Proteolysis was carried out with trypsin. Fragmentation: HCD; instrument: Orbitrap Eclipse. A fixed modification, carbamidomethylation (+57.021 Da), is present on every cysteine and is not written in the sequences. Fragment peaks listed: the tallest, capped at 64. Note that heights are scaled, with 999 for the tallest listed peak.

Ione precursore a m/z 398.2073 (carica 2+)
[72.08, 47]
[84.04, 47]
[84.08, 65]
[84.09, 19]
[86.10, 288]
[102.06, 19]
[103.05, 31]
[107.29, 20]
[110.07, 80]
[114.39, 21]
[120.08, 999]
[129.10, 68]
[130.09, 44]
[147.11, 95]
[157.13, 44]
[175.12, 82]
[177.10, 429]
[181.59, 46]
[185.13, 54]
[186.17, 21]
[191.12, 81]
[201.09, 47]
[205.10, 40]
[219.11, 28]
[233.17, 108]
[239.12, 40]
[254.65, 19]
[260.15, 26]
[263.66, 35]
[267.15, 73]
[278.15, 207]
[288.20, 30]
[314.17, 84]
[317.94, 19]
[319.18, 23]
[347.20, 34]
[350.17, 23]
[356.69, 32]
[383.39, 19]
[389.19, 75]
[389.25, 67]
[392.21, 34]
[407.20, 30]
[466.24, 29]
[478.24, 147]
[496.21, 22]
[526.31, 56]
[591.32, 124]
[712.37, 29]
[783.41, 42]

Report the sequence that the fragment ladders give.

The neutral mass is 794.400 Da for the 2+ precursor at m/z 398.2073.

y series | from C-terminus | start H2O + H+ (19.018):
y1 147.11: +128.09 = K
y2 278.15: +131.04 = M
y3 407.20: +129.05 = E
y4 478.24: +71.04 = A
y5 591.32: +113.08 = L/I
From the final y ion to the whole peptide (MH+): 204.09 = maybe F + G; order not shown

Result: [204.09 Da]LAEMK, incomplete where a mass is shown. L stands for leucine or isoleucine, which have the same mass.

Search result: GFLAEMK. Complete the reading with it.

204.09 = GF (calculated 204.090)
Calculated mass 794.400 Da; observed 794.400 Da.

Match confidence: 0.99
Peak identities: 84.04 -> imm. E-H2O, 84.08 -> imm. K-NH3, 86.10 -> imm. L/I, 102.06 -> imm. E, 120.08 -> imm. F, 129.10 -> y(1)-H2O, 130.09 -> y(1)-NH3, 147.11 -> y(1), 157.13 -> LA-CO internal, 177.10 -> a(2), 185.13 -> LA internal, 201.09 -> AE internal, 205.10 -> b(2), 260.15 -> y(2)-H2O, 278.15 -> y(2), 314.17 -> LAE internal, 389.19 -> y(3)-H2O, 407.20 -> y(3), 478.24 -> y(4), 591.32 -> y(5)